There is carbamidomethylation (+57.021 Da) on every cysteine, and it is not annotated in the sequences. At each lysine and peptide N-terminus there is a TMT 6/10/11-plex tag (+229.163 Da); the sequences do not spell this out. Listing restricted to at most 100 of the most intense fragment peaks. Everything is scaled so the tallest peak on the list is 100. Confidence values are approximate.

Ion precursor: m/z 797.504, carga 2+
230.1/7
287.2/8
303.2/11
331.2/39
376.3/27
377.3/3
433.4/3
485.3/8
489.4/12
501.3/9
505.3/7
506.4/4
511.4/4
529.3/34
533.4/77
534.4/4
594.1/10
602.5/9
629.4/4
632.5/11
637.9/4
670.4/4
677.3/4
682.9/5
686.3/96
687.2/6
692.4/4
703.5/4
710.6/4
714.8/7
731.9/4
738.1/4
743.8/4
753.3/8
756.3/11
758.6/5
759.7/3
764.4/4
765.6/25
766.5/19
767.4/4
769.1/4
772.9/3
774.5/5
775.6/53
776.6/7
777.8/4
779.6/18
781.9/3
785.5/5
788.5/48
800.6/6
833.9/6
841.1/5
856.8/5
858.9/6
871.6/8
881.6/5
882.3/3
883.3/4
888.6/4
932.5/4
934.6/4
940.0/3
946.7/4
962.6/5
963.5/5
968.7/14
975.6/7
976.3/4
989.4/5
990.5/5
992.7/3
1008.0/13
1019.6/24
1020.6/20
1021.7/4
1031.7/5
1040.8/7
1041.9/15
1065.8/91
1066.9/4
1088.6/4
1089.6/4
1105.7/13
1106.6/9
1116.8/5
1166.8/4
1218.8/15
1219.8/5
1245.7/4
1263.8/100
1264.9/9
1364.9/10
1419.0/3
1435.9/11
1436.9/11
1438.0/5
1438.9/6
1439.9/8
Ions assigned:
ion	m/z
a1	303.2
b1	331.2
y1	376.3
y1 13C	377.3
y2	489.4
a3	501.3
b3-H2O	511.4
b3	529.3
y8^2	533.4
y3	602.5
y10^2	632.5
y4	703.5
p-H2O^2	788.5
y5	800.6
y6	871.6
y7	968.7
b8	992.7
y8	1065.8
y8 13C	1066.9
b9	1105.7
b9 13C	1106.6
y9	1166.8
b10	1218.8
b10 13C	1219.8
y10-H2O	1245.7
y10	1263.8
y10 13C	1264.9
Top hit: TPTPPAPTLLK
Reliability: 0.99
Chemical formula: C69[13C]8H130N14[15N]2O19; Intensity explained: 48%; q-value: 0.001

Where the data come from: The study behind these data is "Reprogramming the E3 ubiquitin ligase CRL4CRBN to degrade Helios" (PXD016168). Origin (species): Homo sapiens. Recorded for this sample: run type: fraction series; strain: Jurkat; material: cells; health: T-cell acute lymphoblastic leukemia cell line; time: 4 hours; tmt channels: vehicle (DMSO) x3, ALV1 1 µM, ALV2 1 µM; fraction: 24. Proteins were subjected to digestion with trypsin. MS2 spectra: CID, acquired on Orbitrap Fusion Lumos. Fragments were measured at unit resolution, so match them within 0.5 m/z.